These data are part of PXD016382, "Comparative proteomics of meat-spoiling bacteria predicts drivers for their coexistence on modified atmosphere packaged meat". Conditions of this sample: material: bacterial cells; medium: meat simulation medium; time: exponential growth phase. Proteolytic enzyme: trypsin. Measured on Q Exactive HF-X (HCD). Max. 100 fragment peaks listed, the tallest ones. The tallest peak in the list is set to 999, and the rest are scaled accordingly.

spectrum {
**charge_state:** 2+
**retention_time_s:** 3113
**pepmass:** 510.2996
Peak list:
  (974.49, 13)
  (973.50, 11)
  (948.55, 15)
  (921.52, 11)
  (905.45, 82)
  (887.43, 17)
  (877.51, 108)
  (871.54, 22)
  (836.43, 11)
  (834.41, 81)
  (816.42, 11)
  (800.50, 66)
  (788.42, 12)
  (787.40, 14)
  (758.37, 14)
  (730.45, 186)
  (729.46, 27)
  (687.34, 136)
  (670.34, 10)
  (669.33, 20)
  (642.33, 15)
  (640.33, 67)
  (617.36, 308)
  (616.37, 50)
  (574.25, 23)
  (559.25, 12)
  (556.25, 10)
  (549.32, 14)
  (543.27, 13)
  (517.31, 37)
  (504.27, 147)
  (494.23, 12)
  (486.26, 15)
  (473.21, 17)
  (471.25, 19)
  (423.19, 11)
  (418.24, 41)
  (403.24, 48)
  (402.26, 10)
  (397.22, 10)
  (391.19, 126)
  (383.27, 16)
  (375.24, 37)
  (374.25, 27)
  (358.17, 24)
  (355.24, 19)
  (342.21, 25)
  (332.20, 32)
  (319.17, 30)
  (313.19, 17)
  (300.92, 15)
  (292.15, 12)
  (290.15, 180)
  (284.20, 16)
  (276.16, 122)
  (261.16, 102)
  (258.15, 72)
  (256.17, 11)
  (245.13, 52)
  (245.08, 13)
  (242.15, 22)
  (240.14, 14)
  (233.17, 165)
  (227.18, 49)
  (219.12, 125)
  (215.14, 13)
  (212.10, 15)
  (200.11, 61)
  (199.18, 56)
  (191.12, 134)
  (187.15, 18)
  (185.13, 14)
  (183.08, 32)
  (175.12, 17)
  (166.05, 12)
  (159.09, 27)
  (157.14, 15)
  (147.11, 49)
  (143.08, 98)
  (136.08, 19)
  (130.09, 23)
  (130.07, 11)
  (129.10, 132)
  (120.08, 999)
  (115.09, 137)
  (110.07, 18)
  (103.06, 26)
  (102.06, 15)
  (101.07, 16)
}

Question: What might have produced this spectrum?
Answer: AAFLIIDEK (confidence 99%)

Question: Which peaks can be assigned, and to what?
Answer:
102.06: imm(E)
115.09: a2+
120.08: imm(F)
129.10: y1-H2O+
130.09: y1-NH3+
143.08: b2+
147.11: y1+
199.18: int. LI-CO
227.18: int. LI
233.17: int. FL-CO
245.08: int. DE
258.15: y2-H2O+
261.16: int. FL
276.16: y2+
290.15: b3+
332.20: int. AFL
342.21: int. IID
374.25: int. FLI
375.24: a4+
391.19: y3+
403.24: b4+
471.25: int. IIDE
486.26: y4-H2O+
504.27: y4+
617.36: y5+
730.45: y6+
877.51: y7+
948.55: y8+
Likely interfering peptide: FAALVVVGDK, charge 2, m/z 509.81; its peaks: b2+ 219.12, y3+ 319.17, y4+ 418.24, y5+ 517.31, y6+ 616.37, y7+ 729.46, y8+ 800.50, y9+ 871.54